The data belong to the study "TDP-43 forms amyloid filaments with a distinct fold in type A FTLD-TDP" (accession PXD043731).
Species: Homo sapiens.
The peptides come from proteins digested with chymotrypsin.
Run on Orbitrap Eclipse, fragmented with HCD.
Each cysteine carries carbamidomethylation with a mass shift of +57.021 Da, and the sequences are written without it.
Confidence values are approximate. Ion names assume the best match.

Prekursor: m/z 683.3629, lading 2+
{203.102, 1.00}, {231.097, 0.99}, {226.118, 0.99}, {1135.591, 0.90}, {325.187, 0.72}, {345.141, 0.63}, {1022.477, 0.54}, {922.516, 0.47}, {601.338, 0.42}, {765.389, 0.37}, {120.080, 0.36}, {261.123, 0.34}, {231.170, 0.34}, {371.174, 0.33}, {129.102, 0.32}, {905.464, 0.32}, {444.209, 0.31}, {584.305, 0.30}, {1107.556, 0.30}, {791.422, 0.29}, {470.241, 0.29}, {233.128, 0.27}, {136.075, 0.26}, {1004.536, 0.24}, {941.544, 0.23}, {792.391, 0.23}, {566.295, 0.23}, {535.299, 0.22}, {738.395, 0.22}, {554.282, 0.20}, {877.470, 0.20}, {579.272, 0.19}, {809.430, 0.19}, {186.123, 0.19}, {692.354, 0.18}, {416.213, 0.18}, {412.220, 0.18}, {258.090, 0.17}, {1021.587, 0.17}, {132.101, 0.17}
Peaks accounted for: a2 203.102, b2 231.097, b3 345.141, b9 1022.477, y8 922.516, y5 601.338, b7 765.389, y2 231.170, int. PCI 371.174, b4 444.209, int. PCIV 470.241, y6 738.395, y7 809.430, a4 416.213, int. PC 258.090, y9 1021.587, y1 132.101
Assignment: TENVLAHPCIVL (near certain)
PTMs: only the fixed ones; Elemental formula: C60H100N16O18S; Calculated monoisotopic mass: 1364.7122 Da; Error: -0.7 ppm; Share of listed intensity explained: 47%